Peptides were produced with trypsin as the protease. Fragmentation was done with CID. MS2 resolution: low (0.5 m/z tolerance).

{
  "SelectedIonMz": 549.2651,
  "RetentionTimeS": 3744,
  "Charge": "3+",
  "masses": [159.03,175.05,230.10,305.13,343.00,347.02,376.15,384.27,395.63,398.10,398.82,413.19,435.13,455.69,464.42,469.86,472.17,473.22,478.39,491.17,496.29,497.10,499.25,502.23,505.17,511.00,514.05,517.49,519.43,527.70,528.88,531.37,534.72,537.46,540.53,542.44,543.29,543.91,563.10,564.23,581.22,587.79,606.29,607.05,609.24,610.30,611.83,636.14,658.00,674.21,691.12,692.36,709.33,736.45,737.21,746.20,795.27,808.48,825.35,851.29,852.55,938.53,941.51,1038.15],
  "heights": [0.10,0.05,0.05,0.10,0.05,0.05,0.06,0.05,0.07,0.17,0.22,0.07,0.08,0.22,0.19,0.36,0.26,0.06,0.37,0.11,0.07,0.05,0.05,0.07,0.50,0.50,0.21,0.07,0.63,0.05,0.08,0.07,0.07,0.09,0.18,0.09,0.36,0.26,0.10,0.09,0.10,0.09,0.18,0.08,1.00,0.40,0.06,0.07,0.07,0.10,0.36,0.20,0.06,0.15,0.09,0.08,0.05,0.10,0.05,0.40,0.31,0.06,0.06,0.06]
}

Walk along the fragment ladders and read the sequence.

Precursor m/z = 549.2651, charge = 3+, neutral mass = 1644.773 Da.

Reading from the C-terminal end, the y series starts at water plus a proton (19.018):
y1 175.05: +156.03 = R
y3 435.13: +260.08 = a gap that fits E + M, or F + L/I, or L/I + M(+15.99), or P + Y (order open)
y4 563.10: +127.97 = Q
y5 691.12: +128.02 = Q
y6 851.29: +160.17 = C(+57.02)
Remainder from the last y ion to MH+: 794.49 = a gap, not read here

Here is the b series, read from the N-terminus and starting from a proton (1.007):
b2 472.17: +471.16 = a gap that fits E + L/I, or N + Q, after taking off the terminal +229.16 (order open)
b3 609.24: +137.07 = H
b4 795.27: +186.03 = W

So far the sequence reads <gap 471.16>HWC(+57.02)QQ<gap 260.08>R, with masses in place of the unread parts.

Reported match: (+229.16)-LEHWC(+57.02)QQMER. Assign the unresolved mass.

471.16: (+229.16)-LE, 471.290 by calculation
260.08: ME, 260.083 by calculation
Peptide mass: 1644.770 Da (calculated).

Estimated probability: 99%
Peak assignments: Imm-W 159.03 | y1 175.05 | b3^2 305.13 | b4^2 398.10 | y3 435.13 | b2 472.17 | b2 M+1 473.22 | b5^2 478.39 | y7^2 519.43 | b6^2 542.44 | prec-H2O^3 543.29 | y4 563.10 | a3 581.22 | y8^2 587.79 | b7^2 606.29 | b3 609.24 | b3 M+1 610.30 | y5-NH3 674.21 | y5 691.12 | b9^2 736.45 | b4 795.27 | y6 851.29